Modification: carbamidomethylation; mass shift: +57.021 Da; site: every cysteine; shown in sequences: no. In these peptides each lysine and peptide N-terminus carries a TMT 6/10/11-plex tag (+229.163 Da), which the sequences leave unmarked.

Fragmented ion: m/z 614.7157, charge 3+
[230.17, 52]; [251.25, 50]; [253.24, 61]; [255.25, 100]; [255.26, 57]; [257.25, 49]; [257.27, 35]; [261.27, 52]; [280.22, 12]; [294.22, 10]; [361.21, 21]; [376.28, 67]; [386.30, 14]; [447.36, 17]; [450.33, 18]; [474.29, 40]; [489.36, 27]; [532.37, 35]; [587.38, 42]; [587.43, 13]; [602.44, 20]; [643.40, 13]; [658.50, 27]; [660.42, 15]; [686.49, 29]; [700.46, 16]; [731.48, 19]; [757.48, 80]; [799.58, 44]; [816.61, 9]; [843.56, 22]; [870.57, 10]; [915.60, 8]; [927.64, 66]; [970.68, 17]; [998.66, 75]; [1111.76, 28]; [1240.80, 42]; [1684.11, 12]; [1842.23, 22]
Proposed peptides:
  MLILGITNPQGVK [confident]
Molecular formula: C78[13C]8H150N18[15N]2O21S
Theoretical neutral mass: 1841.1214 Da
Mass error: +2.1 ppm
Share of listed intensity explained: 29%
Bonds covered: 9 of 12
Cleavage: one end was not made by the enzyme
Stretches of unproven order: T7-P9, G11-V12
Peaks accounted for: 757.48 [b5]; 376.28 [y1]; 230.17 [whole tag]; 587.38 [b3]; 474.29 [b2]; 532.37 [y3]; 361.21 [b1]; 700.46 [b4]; 660.42 [y4]; 643.40 [y4-NH3]; 870.57 [b6]

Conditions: Organism(s): Cyprinodon variegatus. Sample details: run type: fraction series; material: liver; sex: male; TMT mix: 5 ethinyl estradiol 100 ng/L pools and 5 solvent control (DMSO) pools; time: 7 days exposure. Proteolysis was carried out with trypsin. Note that the instrument was LTQ Orbitrap Elite.